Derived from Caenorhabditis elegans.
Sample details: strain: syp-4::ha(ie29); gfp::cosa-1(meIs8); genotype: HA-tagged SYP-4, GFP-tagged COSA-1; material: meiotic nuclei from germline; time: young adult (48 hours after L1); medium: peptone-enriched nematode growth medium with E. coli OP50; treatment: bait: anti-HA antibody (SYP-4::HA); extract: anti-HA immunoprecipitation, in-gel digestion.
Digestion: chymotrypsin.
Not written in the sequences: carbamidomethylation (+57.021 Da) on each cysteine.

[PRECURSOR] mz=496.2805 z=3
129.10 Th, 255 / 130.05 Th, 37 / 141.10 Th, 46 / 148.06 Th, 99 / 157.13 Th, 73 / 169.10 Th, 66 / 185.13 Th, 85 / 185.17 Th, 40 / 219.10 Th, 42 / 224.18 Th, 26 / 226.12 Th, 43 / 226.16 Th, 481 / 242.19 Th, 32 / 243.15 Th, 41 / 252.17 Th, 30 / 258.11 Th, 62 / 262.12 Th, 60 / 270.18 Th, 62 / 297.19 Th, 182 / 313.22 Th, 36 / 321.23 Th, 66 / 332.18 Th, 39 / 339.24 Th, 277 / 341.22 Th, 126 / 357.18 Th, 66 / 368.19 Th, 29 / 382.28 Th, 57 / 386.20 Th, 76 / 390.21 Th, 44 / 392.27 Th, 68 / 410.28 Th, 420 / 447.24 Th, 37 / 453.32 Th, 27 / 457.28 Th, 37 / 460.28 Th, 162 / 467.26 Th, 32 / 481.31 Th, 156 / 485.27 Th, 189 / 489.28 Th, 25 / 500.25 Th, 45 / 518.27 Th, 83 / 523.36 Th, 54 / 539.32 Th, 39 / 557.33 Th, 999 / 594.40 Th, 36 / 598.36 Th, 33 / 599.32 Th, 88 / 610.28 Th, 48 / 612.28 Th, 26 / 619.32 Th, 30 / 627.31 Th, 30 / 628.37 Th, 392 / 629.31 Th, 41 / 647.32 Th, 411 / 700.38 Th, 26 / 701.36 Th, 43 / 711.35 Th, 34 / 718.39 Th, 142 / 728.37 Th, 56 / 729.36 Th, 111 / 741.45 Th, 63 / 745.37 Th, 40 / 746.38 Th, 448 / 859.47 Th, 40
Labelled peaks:
y1-H2O 130.05
int(AP-CO) 141.10
y1 148.06
int(IA-CO) 157.13
int(AP) 169.10
int(IA) 185.13
y2 219.10
int(PK) 226.16
int(KL) 242.19
int(NK) 243.15
int(GAE) 258.11
b2 262.12
int(APK) 297.19
int(KLA) 313.22
y3 332.18
int(PKL) 339.24
int(GAEV) 357.18
int(KGAE) 386.20
b3 390.21
int(IAPK) 410.28
b4 447.24
y4 460.28
b5 518.27
y5-H2O 539.32
y5 557.33
a6 619.32
y6 628.37
b6-H2O 629.31
b6 647.32
a7 718.39
b7-H2O 728.37
b7-NH3 729.36
y7 741.45
b7 746.38
b8 859.47
Proposed peptides:
#1 FNKGAEVIAPKLAE: high
Calculated mass: 1485.8191 Da | Intensity explained: 75% | Backbone bonds with an ion: 12 of 13 | Species: Caenorhabditis elegans | Residues the ladder does not order: F1-N2